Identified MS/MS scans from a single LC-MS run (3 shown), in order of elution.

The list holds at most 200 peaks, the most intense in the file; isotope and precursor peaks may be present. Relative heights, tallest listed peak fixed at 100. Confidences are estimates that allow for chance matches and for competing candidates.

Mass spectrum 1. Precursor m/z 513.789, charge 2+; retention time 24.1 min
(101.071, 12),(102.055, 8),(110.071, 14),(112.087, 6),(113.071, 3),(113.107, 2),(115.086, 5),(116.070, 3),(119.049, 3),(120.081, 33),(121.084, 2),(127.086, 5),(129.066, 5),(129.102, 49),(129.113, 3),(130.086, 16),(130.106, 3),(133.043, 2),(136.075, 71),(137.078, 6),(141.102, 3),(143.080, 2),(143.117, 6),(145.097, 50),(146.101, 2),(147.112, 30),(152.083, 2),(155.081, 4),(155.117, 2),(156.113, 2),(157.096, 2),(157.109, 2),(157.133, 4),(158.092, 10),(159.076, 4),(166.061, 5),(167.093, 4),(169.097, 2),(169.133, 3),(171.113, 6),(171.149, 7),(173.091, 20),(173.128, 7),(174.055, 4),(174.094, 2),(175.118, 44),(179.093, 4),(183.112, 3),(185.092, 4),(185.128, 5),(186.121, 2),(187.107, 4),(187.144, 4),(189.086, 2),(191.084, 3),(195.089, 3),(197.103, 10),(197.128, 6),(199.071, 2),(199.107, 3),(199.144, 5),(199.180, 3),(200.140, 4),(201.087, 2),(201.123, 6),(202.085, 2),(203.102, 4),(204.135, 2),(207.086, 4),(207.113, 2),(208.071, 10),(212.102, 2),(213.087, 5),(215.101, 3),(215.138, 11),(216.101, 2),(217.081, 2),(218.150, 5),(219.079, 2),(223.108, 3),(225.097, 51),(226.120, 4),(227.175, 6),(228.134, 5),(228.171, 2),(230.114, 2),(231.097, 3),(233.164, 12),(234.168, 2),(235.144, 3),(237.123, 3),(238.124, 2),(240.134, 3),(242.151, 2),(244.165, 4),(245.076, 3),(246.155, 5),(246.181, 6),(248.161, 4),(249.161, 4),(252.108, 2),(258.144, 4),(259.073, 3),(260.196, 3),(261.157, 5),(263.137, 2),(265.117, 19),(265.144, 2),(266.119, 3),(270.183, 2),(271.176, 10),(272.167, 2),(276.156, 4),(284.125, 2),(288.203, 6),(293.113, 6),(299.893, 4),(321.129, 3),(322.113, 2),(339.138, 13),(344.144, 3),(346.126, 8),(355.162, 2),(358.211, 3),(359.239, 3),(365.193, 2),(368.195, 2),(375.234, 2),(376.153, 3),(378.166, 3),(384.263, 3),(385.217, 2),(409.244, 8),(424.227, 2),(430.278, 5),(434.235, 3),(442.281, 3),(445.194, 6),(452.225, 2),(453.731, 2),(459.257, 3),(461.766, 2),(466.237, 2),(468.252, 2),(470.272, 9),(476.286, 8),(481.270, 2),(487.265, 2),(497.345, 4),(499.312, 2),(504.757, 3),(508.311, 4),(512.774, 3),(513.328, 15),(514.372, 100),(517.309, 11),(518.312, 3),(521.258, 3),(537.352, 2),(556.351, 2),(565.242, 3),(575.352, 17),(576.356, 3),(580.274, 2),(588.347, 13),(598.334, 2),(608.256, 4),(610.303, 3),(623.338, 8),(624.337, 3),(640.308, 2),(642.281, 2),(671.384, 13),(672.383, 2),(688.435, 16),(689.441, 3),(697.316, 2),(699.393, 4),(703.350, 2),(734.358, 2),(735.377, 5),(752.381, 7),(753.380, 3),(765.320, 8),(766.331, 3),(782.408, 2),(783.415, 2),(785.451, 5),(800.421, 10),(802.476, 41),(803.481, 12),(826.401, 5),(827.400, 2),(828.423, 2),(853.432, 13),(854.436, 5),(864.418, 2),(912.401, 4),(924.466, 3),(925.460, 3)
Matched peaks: 225.10 = b2; 175.12 = y1; 802.48 = y7; 575.35 = y5; 688.44 = y6; 110.07 = immonium H; 339.14 = b3; 803.48 = y7 M+1; 197.10 = a2; 158.09 = y1-NH3; 271.18 = y2-NH3; 470.27 = y8++; 476.29 = y4; 112.09 = immonium R-NH3; 288.20 = y2; 785.45 = y7-NH3; 207.09 = b2-H2O; 276.16 = b5++; 129.11 = immonium R; 576.36 = y5 M+1; 689.44 = y6 M+1; 321.13 = b3-H2O; 358.21 = y3-NH3; 459.26 = y4-NH3; 375.23 = y3; 424.23 = a4; 322.11 = b3-NH3; 461.77 = y8-NH3++; 452.23 = b4; 157.11 = y1-H2O; 365.19 = internal-HNI
Proposed peptides: {"SHNIVTSLR": 0.99}
Modified residues: none
Molecular formula: C43H75N15O14
Bond coverage: 8 of 8
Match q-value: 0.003

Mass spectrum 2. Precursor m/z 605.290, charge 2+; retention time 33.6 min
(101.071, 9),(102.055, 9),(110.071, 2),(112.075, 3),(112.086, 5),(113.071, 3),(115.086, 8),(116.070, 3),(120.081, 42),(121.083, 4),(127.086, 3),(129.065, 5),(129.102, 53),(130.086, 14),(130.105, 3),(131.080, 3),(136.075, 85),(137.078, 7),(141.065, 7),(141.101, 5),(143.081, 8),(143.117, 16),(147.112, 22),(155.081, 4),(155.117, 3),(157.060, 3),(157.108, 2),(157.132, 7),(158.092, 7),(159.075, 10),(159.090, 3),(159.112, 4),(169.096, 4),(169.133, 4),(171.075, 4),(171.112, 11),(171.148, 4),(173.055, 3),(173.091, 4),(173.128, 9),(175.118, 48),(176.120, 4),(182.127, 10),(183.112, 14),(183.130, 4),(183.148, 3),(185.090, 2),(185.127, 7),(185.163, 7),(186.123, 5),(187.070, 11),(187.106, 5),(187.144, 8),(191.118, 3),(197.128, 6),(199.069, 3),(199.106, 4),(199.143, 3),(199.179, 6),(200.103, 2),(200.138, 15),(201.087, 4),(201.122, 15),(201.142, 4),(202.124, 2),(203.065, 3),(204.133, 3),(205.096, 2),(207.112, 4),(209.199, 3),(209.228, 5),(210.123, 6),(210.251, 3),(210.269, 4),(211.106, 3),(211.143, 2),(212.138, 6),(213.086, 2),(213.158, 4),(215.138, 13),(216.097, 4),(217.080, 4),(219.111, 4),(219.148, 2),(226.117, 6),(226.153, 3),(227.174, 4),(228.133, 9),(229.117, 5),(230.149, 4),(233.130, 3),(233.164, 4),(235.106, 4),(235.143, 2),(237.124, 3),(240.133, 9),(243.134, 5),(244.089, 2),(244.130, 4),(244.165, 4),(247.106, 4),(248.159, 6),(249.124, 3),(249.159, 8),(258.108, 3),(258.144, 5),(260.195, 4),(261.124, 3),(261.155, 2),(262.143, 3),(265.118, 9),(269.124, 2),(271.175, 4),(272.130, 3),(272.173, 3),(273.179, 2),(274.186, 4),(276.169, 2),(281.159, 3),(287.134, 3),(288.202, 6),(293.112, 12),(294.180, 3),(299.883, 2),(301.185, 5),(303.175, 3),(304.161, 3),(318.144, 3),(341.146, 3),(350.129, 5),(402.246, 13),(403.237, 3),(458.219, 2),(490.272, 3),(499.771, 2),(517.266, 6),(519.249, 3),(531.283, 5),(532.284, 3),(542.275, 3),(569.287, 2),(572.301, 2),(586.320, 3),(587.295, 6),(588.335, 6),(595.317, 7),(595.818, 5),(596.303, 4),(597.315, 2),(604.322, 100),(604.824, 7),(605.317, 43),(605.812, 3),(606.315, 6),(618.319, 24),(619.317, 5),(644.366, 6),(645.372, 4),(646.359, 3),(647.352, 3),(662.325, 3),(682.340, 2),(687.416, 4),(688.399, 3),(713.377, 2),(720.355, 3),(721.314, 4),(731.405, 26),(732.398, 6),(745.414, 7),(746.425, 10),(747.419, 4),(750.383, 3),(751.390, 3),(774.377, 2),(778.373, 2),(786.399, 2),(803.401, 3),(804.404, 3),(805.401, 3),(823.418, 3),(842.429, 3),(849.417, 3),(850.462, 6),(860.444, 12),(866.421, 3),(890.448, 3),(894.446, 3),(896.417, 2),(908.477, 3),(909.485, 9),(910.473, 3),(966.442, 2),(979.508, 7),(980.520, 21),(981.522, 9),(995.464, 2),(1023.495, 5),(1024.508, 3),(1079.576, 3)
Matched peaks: 136.08 = immonium Y; 175.12 = y1; 731.41 = y6; 618.32 = y5; 402.25 = y3; 860.44 = y7; 187.07 = b2; 159.08 = a2; 102.06 = immonium E; 137.08 = immonium Y M+1; 158.09 = y1-NH3; 517.27 = y4; 1023.50 = y8; 619.32 = y5 M+1; 350.13 = b3; 112.09 = immonium R-NH3; 176.12 = y1 M+1; 842.43 = y7-H2O; 272.13 = y2-NH3; 157.11 = y1-H2O
Proposed peptides: {"GEYEITDINR": 0.98}
Modified residues: none
Molecular formula: C51H80N14O20
Bond coverage: 7 of 9
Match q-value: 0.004

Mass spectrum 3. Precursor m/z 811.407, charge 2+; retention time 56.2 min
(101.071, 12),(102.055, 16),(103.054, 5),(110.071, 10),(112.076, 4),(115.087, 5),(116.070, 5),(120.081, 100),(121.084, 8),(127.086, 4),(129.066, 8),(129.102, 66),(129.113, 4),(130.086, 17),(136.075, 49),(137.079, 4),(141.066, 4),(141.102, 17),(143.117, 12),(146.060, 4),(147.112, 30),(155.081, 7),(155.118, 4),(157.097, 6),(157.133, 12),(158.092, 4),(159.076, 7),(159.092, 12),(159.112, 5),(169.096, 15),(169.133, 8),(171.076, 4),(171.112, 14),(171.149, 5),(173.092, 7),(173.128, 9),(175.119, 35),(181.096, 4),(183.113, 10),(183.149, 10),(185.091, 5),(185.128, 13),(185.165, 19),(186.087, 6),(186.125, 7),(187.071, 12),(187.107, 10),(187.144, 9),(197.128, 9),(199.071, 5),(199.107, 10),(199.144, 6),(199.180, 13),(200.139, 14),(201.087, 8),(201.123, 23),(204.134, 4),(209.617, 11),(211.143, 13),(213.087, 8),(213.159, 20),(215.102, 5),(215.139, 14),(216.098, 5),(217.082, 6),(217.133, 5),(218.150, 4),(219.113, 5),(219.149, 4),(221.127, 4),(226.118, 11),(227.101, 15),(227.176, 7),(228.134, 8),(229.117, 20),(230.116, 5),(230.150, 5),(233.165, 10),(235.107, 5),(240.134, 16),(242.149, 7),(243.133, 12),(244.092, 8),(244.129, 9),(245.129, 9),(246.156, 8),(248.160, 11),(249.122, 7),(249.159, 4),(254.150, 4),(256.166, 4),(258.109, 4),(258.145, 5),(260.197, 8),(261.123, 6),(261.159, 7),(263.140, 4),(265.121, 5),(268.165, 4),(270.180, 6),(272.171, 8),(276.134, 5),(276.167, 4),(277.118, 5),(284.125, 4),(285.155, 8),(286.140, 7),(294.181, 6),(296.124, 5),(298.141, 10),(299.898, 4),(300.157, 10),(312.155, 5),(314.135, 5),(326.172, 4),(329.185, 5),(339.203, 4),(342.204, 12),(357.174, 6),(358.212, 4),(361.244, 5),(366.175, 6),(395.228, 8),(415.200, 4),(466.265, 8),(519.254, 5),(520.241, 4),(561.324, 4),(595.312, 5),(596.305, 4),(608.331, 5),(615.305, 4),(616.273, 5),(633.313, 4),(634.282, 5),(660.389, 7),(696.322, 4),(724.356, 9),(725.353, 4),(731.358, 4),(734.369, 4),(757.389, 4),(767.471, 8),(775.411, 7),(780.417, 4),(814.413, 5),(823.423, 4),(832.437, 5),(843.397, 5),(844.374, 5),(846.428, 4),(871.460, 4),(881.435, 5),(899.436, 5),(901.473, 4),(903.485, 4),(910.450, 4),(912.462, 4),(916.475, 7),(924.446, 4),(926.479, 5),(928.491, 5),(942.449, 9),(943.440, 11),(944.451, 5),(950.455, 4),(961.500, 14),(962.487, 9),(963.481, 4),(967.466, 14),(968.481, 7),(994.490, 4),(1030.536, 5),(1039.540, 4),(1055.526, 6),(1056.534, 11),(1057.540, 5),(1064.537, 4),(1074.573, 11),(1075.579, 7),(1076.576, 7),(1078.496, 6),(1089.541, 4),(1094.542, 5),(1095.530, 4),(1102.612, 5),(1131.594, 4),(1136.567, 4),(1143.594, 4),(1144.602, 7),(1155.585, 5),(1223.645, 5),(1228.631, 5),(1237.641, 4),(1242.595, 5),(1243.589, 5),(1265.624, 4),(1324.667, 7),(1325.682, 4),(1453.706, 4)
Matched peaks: 129.10 = y1-H2O; 136.08 = immonium Y; 147.11 = y1; 141.10 = a2; 130.09 = y1-NH3; 102.06 = immonium E; 169.10 = b2; 961.50 = y8; 159.09 = immonium W; 1074.57 = y9; 298.14 = b3; 260.20 = y2; 1076.58 = y9 M+2; 775.41 = y7; 660.39 = y6; 1075.58 = y9 M+1; 1324.67 = y11; 361.24 = y3; 137.08 = immonium Y M+1; 1453.71 = y12; 561.32 = y5; 1237.64 = y10
Proposed peptides: {"APESYLWDVAETIK": 0.99}
Modified residues: none
Molecular formula: C75H112N16O24
Bond coverage: 11 of 13
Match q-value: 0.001

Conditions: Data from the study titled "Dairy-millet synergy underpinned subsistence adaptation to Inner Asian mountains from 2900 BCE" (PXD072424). Palaeoproteomic analysis of archaeological human dental calculus from a long-used mountain cemetery, spanning about 3000 BCE to 1400 CE. It traces dairy consumption, including the milk species, over time alongside isotope evidence for millet consumption. Each run is calculus from one individual, with one individual injected twice. Recorded for this sample: organism: Homo sapiens; material: dental calculus; extract: EDTA demineralization, FASP tryptic digest. Digested with trypsin. Analysis was carried out on Q Exactive HF.